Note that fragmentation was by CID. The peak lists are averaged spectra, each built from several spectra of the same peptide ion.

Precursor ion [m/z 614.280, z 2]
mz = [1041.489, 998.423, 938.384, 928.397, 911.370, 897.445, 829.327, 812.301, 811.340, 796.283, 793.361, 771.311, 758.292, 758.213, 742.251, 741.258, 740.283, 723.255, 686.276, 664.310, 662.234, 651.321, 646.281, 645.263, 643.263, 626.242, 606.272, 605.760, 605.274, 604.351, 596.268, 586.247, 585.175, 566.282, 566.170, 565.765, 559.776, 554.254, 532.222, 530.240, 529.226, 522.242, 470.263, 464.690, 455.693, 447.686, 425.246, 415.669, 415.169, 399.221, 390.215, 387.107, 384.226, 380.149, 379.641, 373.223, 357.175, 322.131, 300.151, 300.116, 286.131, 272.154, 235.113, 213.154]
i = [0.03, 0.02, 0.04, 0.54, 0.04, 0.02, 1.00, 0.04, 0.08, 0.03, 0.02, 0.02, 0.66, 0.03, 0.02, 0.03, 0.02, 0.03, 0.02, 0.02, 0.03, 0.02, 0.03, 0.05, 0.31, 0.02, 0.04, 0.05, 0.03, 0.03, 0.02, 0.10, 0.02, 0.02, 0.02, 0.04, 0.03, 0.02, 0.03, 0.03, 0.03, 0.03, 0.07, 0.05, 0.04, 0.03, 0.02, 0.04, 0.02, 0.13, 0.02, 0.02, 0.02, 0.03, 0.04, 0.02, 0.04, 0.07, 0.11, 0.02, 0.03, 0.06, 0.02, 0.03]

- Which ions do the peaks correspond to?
  y4 529.226
y5 586.247
y6 643.263
y6++ 322.131
y7 758.292
y7++ 379.641
y8 829.327
y8++ 415.169
y9 928.397
y10 1041.489
b3 300.151
b4 399.221
b5 470.263
y6-NH3 626.242
y7-NH3 741.258
y8-NH3 812.301
y9-NH3 911.370
a3 272.154
parent-H2O++ 605.274
parent-NH3++ 605.760
internal IV 213.154
y7++ isotope 380.149
y7-NH3 isotope 742.251

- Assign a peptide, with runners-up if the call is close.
  DAIVAN[Deamidated]GGGC[Carbamidomethyl]HR
Probability correct: 99%
Close rivals: -

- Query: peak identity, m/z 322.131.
  m/z 322.131 is due to y6++, that is, the last 6 residues (GGGCHR), charge 2+.

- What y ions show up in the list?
  y4, y5, y6, y7, y8, y9 and y10.

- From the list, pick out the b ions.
  b3, b4 and b5.